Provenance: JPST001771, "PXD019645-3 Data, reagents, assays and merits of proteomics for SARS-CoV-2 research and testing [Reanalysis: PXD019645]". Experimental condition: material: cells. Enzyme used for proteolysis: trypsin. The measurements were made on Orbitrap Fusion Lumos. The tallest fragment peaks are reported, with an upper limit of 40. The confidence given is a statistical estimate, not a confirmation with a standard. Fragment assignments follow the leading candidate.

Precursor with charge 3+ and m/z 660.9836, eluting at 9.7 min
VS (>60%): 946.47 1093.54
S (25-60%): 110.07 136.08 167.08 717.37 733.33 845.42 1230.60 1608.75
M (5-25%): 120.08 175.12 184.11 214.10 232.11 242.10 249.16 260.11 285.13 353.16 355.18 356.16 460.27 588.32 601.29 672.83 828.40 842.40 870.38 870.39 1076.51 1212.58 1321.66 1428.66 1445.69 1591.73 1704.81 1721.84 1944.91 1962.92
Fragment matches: [(110.07, "imm. H"), (120.08, "imm. F"), (136.08, "imm. Y"), (175.12, "y1"), (232.11, "a2"), (242.10, "b2-H2O"), (260.11, "b2"), (285.13, "int HF"), (353.16, "int TNH"), (355.18, "b3-H2O"), (356.16, "b3-NH3"), (460.27, "y3"), (588.32, "y4"), (672.83, "y10^2"), (717.37, "y5"), (733.33, "b6-H2O"), (828.40, "y6-NH3"), (845.42, "y6"), (870.39, "b7-H2O"), (946.47, "y7"), (1076.51, "y8-NH3"), (1093.54, "y8"), (1212.58, "y9-H2O"), (1230.60, "y9"), (1428.66, "y11-NH3"), (1445.69, "y11"), (1591.73, "y12-NH3"), (1608.75, "y12"), (1704.81, "y13-NH3"), (1721.84, "y13")]
Best candidate: QMLYTNHFTQEQWVR - firm, 99%
PTMs: none | Formula: C89H129N25O25S | Theoretical neutral mass: 1979.9312 Da | Precursor neutral mass: 1979.929 Da | Order not fixed by the main ion series: Q1-M2, W13-V14